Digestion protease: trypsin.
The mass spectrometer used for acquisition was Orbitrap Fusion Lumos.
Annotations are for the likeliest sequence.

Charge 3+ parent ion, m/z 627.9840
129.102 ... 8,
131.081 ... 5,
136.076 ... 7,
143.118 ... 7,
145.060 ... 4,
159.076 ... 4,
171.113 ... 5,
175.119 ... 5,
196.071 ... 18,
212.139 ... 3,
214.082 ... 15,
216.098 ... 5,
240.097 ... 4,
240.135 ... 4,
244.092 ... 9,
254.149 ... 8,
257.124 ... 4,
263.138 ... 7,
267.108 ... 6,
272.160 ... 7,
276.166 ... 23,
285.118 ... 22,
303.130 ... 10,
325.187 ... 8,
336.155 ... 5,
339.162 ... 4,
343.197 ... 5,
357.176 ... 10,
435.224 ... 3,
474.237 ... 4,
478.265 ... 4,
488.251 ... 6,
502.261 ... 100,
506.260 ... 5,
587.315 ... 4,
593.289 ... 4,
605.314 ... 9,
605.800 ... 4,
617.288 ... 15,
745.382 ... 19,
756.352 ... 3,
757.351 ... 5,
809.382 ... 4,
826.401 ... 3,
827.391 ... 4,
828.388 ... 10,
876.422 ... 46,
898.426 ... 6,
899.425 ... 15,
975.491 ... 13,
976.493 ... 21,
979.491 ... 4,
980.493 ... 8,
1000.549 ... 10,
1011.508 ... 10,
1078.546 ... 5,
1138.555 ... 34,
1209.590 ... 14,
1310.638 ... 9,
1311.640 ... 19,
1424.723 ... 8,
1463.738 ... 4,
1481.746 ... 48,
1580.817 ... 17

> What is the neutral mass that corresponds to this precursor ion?
1880.930 Da, from (m/z − 1.00728) × 3.

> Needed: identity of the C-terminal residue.
Arginine (R).

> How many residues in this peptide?
Its length is 18 residues.

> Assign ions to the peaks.
m/z 175.12: y1
m/z 276.17: y2
m/z 502.26: y4
m/z 617.29: y5
m/z 745.38: y6
m/z 876.42: y7
m/z 975.49: y8
m/z 488.25: y8(2+)
m/z 1138.56: y9
m/z 1209.59: y10
m/z 1310.64: y11
m/z 145.06: b2
m/z 303.13: b4
m/z 214.08: b3-H2O
m/z 285.12: b4-H2O
m/z 131.08: internal SA-CO
m/z 143.12: internal AV-CO
m/z 159.08: internal SA
m/z 171.11: internal AV
m/z 254.15: internal GLT-H2O
m/z 263.14: internal YV
m/z 272.16: internal GLT
m/z 336.16: internal TAY
m/z 343.20: internal GLTA
m/z 435.22: internal TAYV
m/z 474.24: internal VMKD
m/z 136.08: Imm-Y

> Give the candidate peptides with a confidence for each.
GSSAVGLTAYVMKDPETR (prob. 99%)